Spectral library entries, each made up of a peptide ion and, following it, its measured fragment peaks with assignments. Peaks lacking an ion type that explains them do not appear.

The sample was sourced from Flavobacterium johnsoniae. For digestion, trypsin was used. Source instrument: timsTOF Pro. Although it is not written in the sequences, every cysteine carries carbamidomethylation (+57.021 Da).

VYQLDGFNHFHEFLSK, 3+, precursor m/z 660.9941
m/z 391.20 intensidad 73 = b3
m/z 494.30 intensidad 36 = y4
m/z 619.31 intensidad 40 = b5
m/z 623.34 intensidad 35 = y5
m/z 676.34 intensidad 30 = b6
m/z 739.35 intensidad 288 = y12^2+
m/z 760.39 intensidad 79 = y6
m/z 851.41 intensidad 48 = y14-NH3^2+
m/z 1362.66 intensidad 222 = y11
m/z 1460.68 intensidad 146 = y12-NH3
m/z 1572.76 intensidad 102 = y13-H2O
m/z 1590.78 intensidad 462 = y13
m/z 1700.80 intensidad 502 = y14-H2O
m/z 1701.83 intensidad 80 = y14-NH3
m/z 1718.83 intensidad 999 = y14
m/z 1881.90 intensidad 722 = y15
m/z 1980.97 intensidad 103 = precursor
Chance of being right: 99%